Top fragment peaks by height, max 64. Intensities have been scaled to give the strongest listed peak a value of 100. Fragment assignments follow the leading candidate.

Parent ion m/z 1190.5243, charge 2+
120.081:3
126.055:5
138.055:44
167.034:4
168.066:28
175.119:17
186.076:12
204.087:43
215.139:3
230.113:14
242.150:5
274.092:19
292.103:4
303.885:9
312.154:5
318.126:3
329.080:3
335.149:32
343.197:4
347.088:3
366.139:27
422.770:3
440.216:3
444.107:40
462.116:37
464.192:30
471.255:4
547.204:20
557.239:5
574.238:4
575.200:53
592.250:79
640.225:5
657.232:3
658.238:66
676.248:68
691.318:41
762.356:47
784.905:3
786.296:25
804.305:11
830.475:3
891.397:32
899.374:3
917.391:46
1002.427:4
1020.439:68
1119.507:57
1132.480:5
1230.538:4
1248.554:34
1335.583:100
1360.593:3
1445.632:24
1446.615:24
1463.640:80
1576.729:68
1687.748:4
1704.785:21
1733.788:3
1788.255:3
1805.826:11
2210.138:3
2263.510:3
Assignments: -
Candidates: unidentified

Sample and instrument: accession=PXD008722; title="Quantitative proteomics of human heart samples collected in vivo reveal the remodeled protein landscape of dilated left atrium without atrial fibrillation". The specimen is from Homo sapiens. Conditions of this sample: material: right atrium biopsy; clinical group: mitral valve regurgitation; fraction: 10. The protease here was trypsin. The fragmentation method was HCD, and the measurements were made on Q Exactive.